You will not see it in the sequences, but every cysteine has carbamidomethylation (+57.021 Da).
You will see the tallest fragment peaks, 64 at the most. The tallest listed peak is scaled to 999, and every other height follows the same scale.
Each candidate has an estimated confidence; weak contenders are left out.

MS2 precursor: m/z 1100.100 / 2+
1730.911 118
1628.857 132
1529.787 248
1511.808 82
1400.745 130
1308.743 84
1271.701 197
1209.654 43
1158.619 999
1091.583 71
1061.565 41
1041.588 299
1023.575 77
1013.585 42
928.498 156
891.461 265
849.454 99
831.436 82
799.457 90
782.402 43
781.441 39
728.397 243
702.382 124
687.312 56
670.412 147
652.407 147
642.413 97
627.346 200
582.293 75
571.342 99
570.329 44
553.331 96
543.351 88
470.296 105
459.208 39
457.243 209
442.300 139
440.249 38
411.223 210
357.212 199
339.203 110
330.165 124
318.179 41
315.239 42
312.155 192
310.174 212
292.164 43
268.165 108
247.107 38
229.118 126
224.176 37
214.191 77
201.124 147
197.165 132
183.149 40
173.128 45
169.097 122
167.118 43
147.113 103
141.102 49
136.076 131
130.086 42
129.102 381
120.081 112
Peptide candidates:
  KIDLTVEELPAVYTGLFYK (secure)
Mods: none; Elemental formula: C105H163N21O30; Calculated monoisotopic mass: 2198.1875 Da; Protein's organism: Homo sapiens; Neutral mass: 2198.185 Da; Order taken from the database: K1-D3, A11-V12
Peak annotations:
- y1, 147.113
- y2, 310.174
- y3, 457.243
- y4, 570.329
- y5, 627.346
- y6, 728.397
- y7, 891.461
- y9, 1061.565
- y10, 1158.619
- y11, 1271.701
- y12, 1400.745
- y13, 1529.787
- y14, 1628.857
- b3, 357.212
- b4, 470.296
- b5, 571.342
- b6, 670.412
- b7, 799.457
- b8, 928.498
- b9, 1041.588
- b12, 1308.743
- y1-H2O, 129.102
- y1-NH3, 130.086
- y2-H2O, 292.164
- b2-H2O, 224.176
- b3-H2O, 339.203
- b5-H2O, 553.331
- b6-H2O, 652.407
- b7-H2O, 781.441
- b9-H2O, 1023.575
- a2, 214.191
- a4, 442.300
- a5, 543.351
- a6, 642.413
- a9, 1013.585
- prec-NH3++, 1091.583
- internal-PA-CO, 141.102
- internal-PA, 169.097
- internal-TV-CO, 173.128
- internal-TV, 201.124
- internal-ID, 229.118
- internal-PAV, 268.165
- internal-DLT-H2O, 312.155
- internal-GLF, 318.179
- internal-DLT, 330.165
- internal-ELPA, 411.223
- internal-TVEE, 459.208
- imm F, 120.081
- imm Y, 136.076

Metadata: The sample derives from Homo sapiens. Ions fragmented via HCD.